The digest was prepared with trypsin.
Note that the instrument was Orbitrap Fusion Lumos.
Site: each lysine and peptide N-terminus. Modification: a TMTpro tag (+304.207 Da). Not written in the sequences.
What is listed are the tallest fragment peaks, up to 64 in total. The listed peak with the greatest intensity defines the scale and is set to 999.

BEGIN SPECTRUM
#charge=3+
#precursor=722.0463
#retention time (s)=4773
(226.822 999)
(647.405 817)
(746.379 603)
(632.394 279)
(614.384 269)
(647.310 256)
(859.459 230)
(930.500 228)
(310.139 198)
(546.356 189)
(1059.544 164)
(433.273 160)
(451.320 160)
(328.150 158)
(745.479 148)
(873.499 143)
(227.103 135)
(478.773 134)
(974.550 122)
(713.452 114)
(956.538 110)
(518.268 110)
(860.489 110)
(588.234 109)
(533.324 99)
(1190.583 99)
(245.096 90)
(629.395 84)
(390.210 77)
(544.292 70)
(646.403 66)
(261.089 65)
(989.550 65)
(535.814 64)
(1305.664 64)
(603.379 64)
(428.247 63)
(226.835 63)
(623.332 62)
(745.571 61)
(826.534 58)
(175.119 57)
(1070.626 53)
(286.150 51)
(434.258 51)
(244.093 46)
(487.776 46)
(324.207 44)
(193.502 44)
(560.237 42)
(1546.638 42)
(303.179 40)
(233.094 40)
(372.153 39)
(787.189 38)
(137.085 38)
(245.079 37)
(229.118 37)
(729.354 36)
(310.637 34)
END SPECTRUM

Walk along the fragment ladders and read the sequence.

Precursor at m/z 722.0463 and 3+, hence neutral mass 2163.117 Da.

y series read C-terminus first; origin at water plus a proton (19.018):
y1 175.119: +156.101 = R
y2 303.179: +128.060 = Q
y3 390.210: +87.031 = S
y4 518.268: +128.058 = Q
y5 647.310: +129.042 = E
y6 746.379: +99.069 = V
y7 859.459: +113.080 = L/I
y8 930.500: +71.041 = A
y9 1059.544: +129.044 = E
y10 1190.583: +131.039 = M
From the last y ion to the intact peptide (MH+): 973.54 = residues not identified by this step

Take a proton (1.007) as the start and read the b series from the N-terminus:
b1 433.273: +432.266 = Q with the terminal +304.21
b2 546.356: +113.083 = L/I
b3 647.405: +101.049 = T
b5 873.499: +226.094 = perhaps E + P (order unknown)
b6 974.550: +101.051 = T
b? 1305.664: +331.114 = residues not identified by this step

Reading, N- to C-terminus: QLT(226.094 Da)TMEALVEQSQR (unresolved stretches are given as masses). L is written for L/I.

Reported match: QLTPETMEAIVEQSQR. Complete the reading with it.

PE accounts for the 226.094 gap (calc. 226.095).
Calculated mass 2163.117 Da; observed 2163.117 Da.

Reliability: 0.99
Labelled peaks: 175.119 (y1), 227.103 (int(PE)), 229.118 (int(VE)), 233.094 (int(TM)), 261.089 (int(ME)), 286.150 (y2-NH3), 303.179 (y2), 310.139 (int(TPE-H2O)), 328.150 (int(TPE)), 390.210 (y3), 433.273 (b1), 518.268 (y4), 546.356 (b2), 588.234 (int(PETME)), 629.395 (b3-H2O), 647.310 (y5), 647.405 (b3), 729.354 (y6-NH3), 746.379 (y6), 859.459 (y7), 873.499 (b5), 930.500 (y8), 956.538 (b6-H2O), 974.550 (b6), 1059.544 (y9), 1190.583 (y10), 1305.664 (b9)
Another precursor seems to contribute: EVVIDENVINEGAQPM(ox)LVYK, 4+, precursor 721.90. Ions: 451.320 (y1), 533.324 (b2), 614.384 (y2), 632.394 (b3), 713.452 (y3), 745.479 (b4), 826.534 (y4), 989.550 (b6), 1070.626 (y6)